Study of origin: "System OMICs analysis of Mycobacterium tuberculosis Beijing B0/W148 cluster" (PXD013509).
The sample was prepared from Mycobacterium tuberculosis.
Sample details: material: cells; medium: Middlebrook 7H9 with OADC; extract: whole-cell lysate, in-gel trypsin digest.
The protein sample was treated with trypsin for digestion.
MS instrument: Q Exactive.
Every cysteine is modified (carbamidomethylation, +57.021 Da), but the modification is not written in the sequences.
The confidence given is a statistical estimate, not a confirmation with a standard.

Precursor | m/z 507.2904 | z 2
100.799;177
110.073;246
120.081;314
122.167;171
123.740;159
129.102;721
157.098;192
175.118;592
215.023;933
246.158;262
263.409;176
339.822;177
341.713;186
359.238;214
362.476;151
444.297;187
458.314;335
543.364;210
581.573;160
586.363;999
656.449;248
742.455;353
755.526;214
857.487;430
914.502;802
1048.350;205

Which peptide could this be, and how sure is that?
VGDGVQVLAR
Certainty: near certain

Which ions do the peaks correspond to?
y5+ 586.363
y9+ 914.502
a2+ 129.102
y1+ 175.118
y8+ 857.487
y7+ 742.455
y4+ 458.314
y2+ 246.158
y3+ 359.238
b2+ 157.098

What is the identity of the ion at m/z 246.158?
Ion: y2+. m/z: 246.158. Corresponds to the last 2 residues (AR), charge 1+.